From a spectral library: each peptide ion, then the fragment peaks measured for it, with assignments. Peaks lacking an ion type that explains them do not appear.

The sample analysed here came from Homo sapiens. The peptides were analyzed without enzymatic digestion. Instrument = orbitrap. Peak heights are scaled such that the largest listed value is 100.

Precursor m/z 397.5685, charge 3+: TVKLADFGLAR
- 84.082|24 (imm(K-NH3))
- 86.097|42 (imm(L/I))
- 112.087|6 (imm(R-NH3))
- 120.081|100 (imm(F))
- 143.118|9 (int GL-CO)
- 158.093|3 (y(1)-NH3)
- 171.113|3 (int GL)
- 173.129|57 (a(2))
- 175.119|29 (y(1))
- 180.124|3 (y(3)²⁺)
- 201.124|39 (b(2))
- 229.128|8 (y(2)-NH3)
- 242.150|2 (int GLA)
- 246.156|34 (y(2))
- 282.170|2 (y(5)²⁺)
- 300.157|3 (int LAD)
- 329.218|2 (b(3))
- 359.241|23 (y(3))
- 399.240|2 (y(4)-NH3)
- 416.262|90 (y(4))
- 424.293|3 (b(4)-H2O)
- 428.252|18 (int KLAD)
- 442.304|8 (b(4))
- 495.789|10 (y(9)²⁺)
- 563.331|21 (y(5))
- 610.355|2 (b(6)-H2O)
- 628.365|19 (b(6))
- 678.355|7 (y(6))
- 749.397|13 (y(7))
- 862.482|11 (y(8))
Chance of being right: 99%

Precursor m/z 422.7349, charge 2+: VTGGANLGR
- 72.081|71 (imm(V))
- 74.061|11 (imm(T))
- 86.097|5 (imm(L/I))
- 112.087|1 (imm(R-NH3))
- 131.082|3 (int TG-CO)
- 158.092|1 (y(1)-NH3)
- 159.077|6 (int TG)
- 173.129|41 (a(2))
- 175.119|7 (y(1))
- 183.114|4 (b(2)-H2O)
- 201.124|22 (b(2))
- 216.097|3 (int TGG)
- 232.140|6 (y(2))
- 240.133|2 (b(3)-H2O)
- 345.223|2 (y(3))
- 364.196|2 (y(8)-H2O²⁺)
- 373.203|5 (y(8)²⁺)
- 459.267|8 (y(4))
- 530.305|5 (y(5))
- 587.327|16 (y(6))
- 627.328|2 (y(7)-NH3)
- 644.347|100 (y(7))
- 727.381|2 (y(8)-H2O)
- 745.396|39 (y(8))
Chance of being right: 99%

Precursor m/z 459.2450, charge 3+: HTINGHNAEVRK
- 110.072|100 (imm(H))
- 129.103|3 (y(1)-H2O)
- 167.093|2 (int GH-CO)
- 187.144|8 (int TI-CO)
- 195.088|5 (int GH)
- 211.120|3 (a(2))
- 215.140|3 (int TI)
- 239.114|11 (b(2))
- 303.214|5 (y(2))
- 402.283|14 (y(3))
- 414.198|4 (b(8)-H2O²⁺)
- 447.235|3 (y(8)-NH3²⁺)
- 505.254|17 (b(5)-H2O)
- 512.771|7 (y(9)²⁺)
- 523.264|18 (b(5))
- 531.326|12 (y(4))
- 602.365|25 (y(5))
- 615.311|4 (b(11)²⁺)
- 632.323|32 (a(6))
- 642.313|10 (b(6)-H2O)
- 660.321|22 (b(6))
- 699.379|12 (y(6)-NH3)
- 716.407|44 (y(6))
- 746.372|3 (a(7))
- 756.355|13 (b(7)-H2O)
- 774.365|16 (b(7))
- 853.467|14 (y(7))
- 910.484|13 (y(8))
- 1007.496|10 (y(9)-NH3)
- 1024.530|7 (y(9))
- 1137.613|14 (y(10))
- 1212.590|8 (b(11)-NH3)
- 1221.642|7 (y(11)-NH3)
- 1229.612|26 (b(11))
- 1238.661|26 (y(11))
Chance of being right: 99%

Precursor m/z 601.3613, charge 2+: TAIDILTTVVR
- 86.097|54 (imm(L/I))
- 145.097|28 (a(2))
- 173.092|47 (b(2))
- 175.119|7 (y(1))
- 201.124|4 (int TV)
- 229.120|12 (int ID)
- 268.164|2 (b(3)-H2O)
- 274.187|2 (y(2))
- 286.178|7 (b(3))
- 300.156|4 (int AID)
- 342.203|7 (int IDI)
- 373.255|2 (y(3))
- 383.192|7 (b(4)-H2O)
- 401.204|24 (b(4))
- 474.303|12 (y(4))
- 486.291|1 (a(5))
- 496.274|5 (b(5)-H2O)
- 514.284|5 (b(5))
- 575.352|48 (y(5))
- 688.435|75 (y(6))
- 801.522|33 (y(7))
- 916.547|100 (y(8))
- 1029.628|23 (y(9))
Chance of being right: 99%

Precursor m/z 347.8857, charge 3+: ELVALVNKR
- 84.045|10 (imm(E-H2O))
- 84.082|3 (imm(K-NH3))
- 86.097|57 (imm(L/I))
- 102.056|5 (a(1))
- 143.118|18 (int VA-CO)
- 157.134|26 (int AL-CO)
- 171.114|13 (int VA)
- 175.120|15 (y(1))
- 185.129|12 (int AL)
- 185.165|9 (int LV-CO)
- 213.160|4 (int LV)
- 215.139|14 (a(2))
- 225.123|5 (b(2)-H2O)
- 258.667|12 (y(4)²⁺)
- 284.197|5 (int LVA)
- 303.214|3 (y(2))
- 324.192|3 (b(3)-H2O)
- 417.258|29 (y(3))
- 499.299|5 (y(4)-NH3)
- 516.326|62 (y(4))
- 629.410|87 (y(5))
- 700.450|100 (y(6))
- 799.523|27 (y(7))
Chance of being right: 99%